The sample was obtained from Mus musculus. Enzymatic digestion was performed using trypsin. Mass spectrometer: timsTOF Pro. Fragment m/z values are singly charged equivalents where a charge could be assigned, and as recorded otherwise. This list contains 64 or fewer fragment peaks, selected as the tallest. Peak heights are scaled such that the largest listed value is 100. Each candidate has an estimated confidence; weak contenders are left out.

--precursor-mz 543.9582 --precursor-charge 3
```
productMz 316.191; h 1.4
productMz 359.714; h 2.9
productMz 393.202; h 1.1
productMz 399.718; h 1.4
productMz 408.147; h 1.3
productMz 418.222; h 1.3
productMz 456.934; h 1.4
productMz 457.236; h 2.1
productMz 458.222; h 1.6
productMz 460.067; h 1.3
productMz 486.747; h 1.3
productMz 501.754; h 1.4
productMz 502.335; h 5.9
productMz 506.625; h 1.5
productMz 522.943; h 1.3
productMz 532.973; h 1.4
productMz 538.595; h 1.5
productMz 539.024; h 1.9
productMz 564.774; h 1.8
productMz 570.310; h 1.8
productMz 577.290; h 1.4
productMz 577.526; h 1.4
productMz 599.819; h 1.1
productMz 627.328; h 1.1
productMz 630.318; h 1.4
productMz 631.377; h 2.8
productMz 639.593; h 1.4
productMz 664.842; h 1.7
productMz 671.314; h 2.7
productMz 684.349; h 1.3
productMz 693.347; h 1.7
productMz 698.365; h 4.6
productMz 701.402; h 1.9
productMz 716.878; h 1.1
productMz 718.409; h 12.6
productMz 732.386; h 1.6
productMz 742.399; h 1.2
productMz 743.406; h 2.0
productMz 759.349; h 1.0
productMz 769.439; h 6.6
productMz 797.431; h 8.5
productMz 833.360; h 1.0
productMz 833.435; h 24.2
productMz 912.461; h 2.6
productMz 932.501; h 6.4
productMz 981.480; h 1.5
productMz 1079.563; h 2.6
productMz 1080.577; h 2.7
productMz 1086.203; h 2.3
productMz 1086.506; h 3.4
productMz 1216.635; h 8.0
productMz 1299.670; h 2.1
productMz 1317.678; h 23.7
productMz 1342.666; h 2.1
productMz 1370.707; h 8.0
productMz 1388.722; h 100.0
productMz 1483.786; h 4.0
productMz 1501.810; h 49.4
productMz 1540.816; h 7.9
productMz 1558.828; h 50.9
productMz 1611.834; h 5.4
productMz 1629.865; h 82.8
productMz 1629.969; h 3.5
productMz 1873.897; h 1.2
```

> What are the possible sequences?
1) AGIATHFVDSEK(+86.04)LR (probable, 90%)

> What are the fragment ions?
502.335 → y3
631.377 → y4
316.191 → y4++
718.409 → y5
359.714 → y5++
833.435 → y6
932.501 → y7
1079.563 → y8
1216.635 → y9
1317.678 → y10
1388.722 → y11
1501.810 → y12
1558.828 → y13
698.365 → b7
797.431 → b8
912.461 → b9
564.774 → b11++
1342.666 → b12
599.819 → y9-H2O++
1299.670 → y10-H2O
1370.707 → y11-H2O
1483.786 → y12-H2O
742.399 → y12-H2O++
1540.816 → y13-H2O
981.480 → b10-H2O
769.439 → a8
1629.865 → precursor

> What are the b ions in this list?
b7, b8, b9, b11 and b12.

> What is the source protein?
3-hydroxyisobutyryl-CoA hydrolase, mitochondrial (Hibch, Q8QZS1), residues 209 to 222.

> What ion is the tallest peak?
Ion: y11. m/z: 1388.722. Corresponds to the last 11 residues (ATHFVDSEKLR), charge 1+.